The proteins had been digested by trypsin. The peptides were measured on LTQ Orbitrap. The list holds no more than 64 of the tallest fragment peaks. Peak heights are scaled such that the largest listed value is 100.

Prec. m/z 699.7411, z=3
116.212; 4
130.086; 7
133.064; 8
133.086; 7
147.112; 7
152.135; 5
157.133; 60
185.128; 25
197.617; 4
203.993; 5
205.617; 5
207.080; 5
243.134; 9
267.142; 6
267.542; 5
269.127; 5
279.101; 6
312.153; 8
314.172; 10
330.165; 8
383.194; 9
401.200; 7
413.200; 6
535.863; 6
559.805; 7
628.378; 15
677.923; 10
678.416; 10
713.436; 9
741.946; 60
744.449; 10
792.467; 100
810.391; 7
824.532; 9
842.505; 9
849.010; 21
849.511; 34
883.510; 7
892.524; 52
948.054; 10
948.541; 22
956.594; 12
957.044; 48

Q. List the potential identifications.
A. ALESLTGAVFQRPPLISAVK
Match confidence: very high
Other contenders: none in contention

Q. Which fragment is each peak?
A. 792.467 is y15²⁺, 157.133 is a2, 741.946 is y14²⁺, 892.524 is y17²⁺, 957.044 is y18²⁺, 849.511 is y16²⁺ 13C, 185.128 is b2, 948.541 is y18-NH3²⁺, 849.010 is y16²⁺, 628.378 is y11²⁺, 948.054 is y18-H2O²⁺, 677.923 is y12²⁺, 314.172 is b3, 243.134 is internal-LE, 713.436 is y13²⁺, 824.532 is y8, 383.194 is b4-H2O, 312.153 is internal-LES-H2O, 330.165 is internal-LES, 883.510 is y17-H2O²⁺, 401.200 is b4, 130.086 is y1-NH3, 147.112 is y1

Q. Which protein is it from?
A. H/ACA ribonucleoprotein complex subunit 4 (CBF5, Q9LD90), residues 163 to 182; number of other genes with the same peptide: 3.

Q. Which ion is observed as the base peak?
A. Ion y15²⁺ is the peak at m/z 792.467: the last 15 residues (TGAVFQRPPLISAVK), charge 2+.